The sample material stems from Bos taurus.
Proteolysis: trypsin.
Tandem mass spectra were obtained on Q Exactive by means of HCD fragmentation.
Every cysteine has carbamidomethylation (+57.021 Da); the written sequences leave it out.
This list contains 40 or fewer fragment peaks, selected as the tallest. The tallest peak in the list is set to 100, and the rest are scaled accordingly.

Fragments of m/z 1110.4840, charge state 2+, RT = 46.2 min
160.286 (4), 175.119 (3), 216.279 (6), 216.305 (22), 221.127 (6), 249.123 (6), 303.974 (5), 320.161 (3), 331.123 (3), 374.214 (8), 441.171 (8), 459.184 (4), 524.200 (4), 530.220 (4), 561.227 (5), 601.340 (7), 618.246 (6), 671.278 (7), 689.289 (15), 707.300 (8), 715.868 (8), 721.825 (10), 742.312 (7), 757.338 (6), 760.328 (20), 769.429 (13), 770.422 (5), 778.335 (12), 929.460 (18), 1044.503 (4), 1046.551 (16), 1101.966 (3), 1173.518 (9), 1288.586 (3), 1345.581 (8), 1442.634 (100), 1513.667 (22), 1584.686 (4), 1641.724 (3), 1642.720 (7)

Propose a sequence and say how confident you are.
TFASGDGAAPGDEDCPAGGLAQR
Probability correct: 99%

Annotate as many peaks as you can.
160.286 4 unassigned
175.119 3 y_1
216.279 6 unassigned
216.305 22 unassigned
221.127 6 a_2
249.123 6 b_2
303.974 5 unassigned
320.161 3 b_3
331.123 3 internal ASGD
374.214 8 y_3
441.171 8 unassigned
459.184 4 unassigned
524.200 4 unassigned
530.220 4 unassigned
561.227 5 b_6-H2O
601.340 7 y_6
618.246 6 b_7-H2O
671.278 7 unassigned
689.289 15 b_8-H2O
707.300 8 b_8
715.868 8 unassigned
721.825 10 y_14 2+
742.312 7 unassigned
757.338 6 y_15 2+
760.328 20 b_9-H2O
769.429 13 y_8
770.422 5 unassigned
778.335 12 b_9
929.460 18 y_9
1044.503 4 unassigned
1046.551 16 unassigned
1101.966 3 parent-NH3 2+
1173.518 9 y_11
1288.586 3 unassigned
1345.581 8 y_13
1442.634 100 y_14
1513.667 22 y_15
1584.686 4 unassigned
1641.724 3 y_17
1642.720 7 unassigned

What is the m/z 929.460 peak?
m/z 929.460 corresponds to y_9, i.e. the last 9 residues (CPAGGLAQR), charge 1+.

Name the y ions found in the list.
y1, y3, y6, y8, y9, y11, y13, y14, y15 and y17.

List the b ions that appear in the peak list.
b2, b3, b8 and b9.

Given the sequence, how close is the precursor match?
Calculation gives m/z 1110.4847, hence an error of -0.7 ppm.